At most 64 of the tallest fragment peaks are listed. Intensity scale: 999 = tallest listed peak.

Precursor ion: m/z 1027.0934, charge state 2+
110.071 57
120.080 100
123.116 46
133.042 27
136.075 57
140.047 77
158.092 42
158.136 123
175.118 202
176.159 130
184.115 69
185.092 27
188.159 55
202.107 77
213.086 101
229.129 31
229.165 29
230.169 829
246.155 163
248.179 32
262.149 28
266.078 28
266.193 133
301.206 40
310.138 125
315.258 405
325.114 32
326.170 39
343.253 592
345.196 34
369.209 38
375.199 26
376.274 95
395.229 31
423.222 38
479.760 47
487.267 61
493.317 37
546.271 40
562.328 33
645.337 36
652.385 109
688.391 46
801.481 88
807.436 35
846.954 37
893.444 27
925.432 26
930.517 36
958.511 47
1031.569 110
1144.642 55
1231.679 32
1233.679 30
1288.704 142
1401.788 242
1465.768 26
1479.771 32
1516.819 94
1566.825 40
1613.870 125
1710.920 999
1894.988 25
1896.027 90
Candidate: [TMT6plex]-LPPDIGSLTELTVLEAR (99%)
Modified residues: a TMT 6/10/11-plex tag on the N-terminus
Molecular formula: C89[13C]4H158N21[15N]O29
Monoisotopic mass: 2052.1670 Da
Bonds covered: 14 of 16
Protein match: PDZ domain-containing protein (NEMVEDRAFT_v1g10117, A7SS78)
Residues: 90-106
Taxon: Nematostella vectensis
Neutral mass: 2052.172 Da
Stretches of unproven order: T12-L14
Fragment matches:
110.071 57 unknown
120.080 100 unknown
123.116 46 unknown
133.042 27 unknown
136.075 57 unknown
140.047 77 unknown
158.092 42 y1-NH3+
158.136 123 unknown
175.118 202 y1+
176.159 130 unknown
184.115 69 unknown
185.092 27 int. PD-CO
188.159 55 unknown
202.107 77 unknown
213.086 101 int. PD
229.129 31 y2-NH3+
229.165 29 unknown
230.169 829 intact tag
246.155 163 y2+
248.179 32 unknown
262.149 28 unknown
266.078 28 unknown
266.193 133 unknown
301.206 40 unknown
310.138 125 int. PPD
315.258 405 a1+
325.114 32 unknown
326.170 39 int. PDI
343.253 592 b1+
345.196 34 unknown
369.209 38 unknown
375.199 26 y3+
376.274 95 unknown
395.229 31 unknown
423.222 38 int. PPDI
479.760 47 unknown
487.267 61 unknown
493.317 37 unknown
546.271 40 unknown
562.328 33 unknown
645.337 36 unknown
652.385 109 b4+
688.391 46 y6+
801.481 88 y7+
807.436 35 y15++
846.954 37 y16-H2O++
893.444 27 unknown
925.432 26 unknown
930.517 36 y8+
958.511 47 unknown
1031.569 110 y9+
1144.642 55 y10+
1231.679 32 y11+
1233.679 30 unknown
1288.704 142 y12+
1401.788 242 y13+
1465.768 26 unknown
1479.771 32 unknown
1516.819 94 y14+
1566.825 40 unknown
1613.870 125 y15+
1710.920 999 y16+
1894.988 25 unknown
1896.027 90 unknown

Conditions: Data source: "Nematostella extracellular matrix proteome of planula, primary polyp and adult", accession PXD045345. Source organism: Nematostella vectensis. Sample details: material: decellularized mesoglea (extracellular matrix). Proteins were cut into peptides with trypsin. Acquisition was done on Q Exactive.